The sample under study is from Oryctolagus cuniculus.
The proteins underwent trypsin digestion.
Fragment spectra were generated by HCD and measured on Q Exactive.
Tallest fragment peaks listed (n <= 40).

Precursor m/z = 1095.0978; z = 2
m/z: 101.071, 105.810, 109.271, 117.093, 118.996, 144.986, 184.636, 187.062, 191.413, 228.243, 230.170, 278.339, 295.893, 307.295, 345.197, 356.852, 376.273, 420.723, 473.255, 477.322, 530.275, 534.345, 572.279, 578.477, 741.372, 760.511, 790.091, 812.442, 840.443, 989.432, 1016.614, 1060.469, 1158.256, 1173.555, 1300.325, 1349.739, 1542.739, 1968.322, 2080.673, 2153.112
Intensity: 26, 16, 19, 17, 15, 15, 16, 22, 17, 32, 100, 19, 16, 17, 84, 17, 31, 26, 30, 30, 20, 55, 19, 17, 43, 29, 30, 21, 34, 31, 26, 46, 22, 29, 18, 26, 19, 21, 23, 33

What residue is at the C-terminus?
The residue is lysine (K).

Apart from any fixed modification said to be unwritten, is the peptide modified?
Yes, record a TMT 6/10/11-plex tag on the N-terminus, methylthio (MMTS) blocking on C7 and a TMT 6/10/11-plex tag on K16.

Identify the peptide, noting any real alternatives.
(tmt)-DQGPNVC(mmts)ALQQILGTK(tmt)
Match probability: 99%

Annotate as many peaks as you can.
230.170  tag ion
345.197  b1
534.345  y3
1060.469  b8
741.372  b5
840.443  b6
989.432  b7
376.273  y1
473.255  b2
477.322  y2
1173.555  b9
760.511  y5
1349.739  y10
1016.614  y7
101.071  Imm-Q
812.442  a6
530.275  b3
1542.739  b12

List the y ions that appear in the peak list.
y1, y2, y3, y5, y7 and y10.

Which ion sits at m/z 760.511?
The identity of the m/z 760.511 peak is y5: the last 5 residues (ILGTK), charge 1+.

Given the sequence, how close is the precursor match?
The m/z should be 1095.0948 in theory, so the error is +2.8 ppm.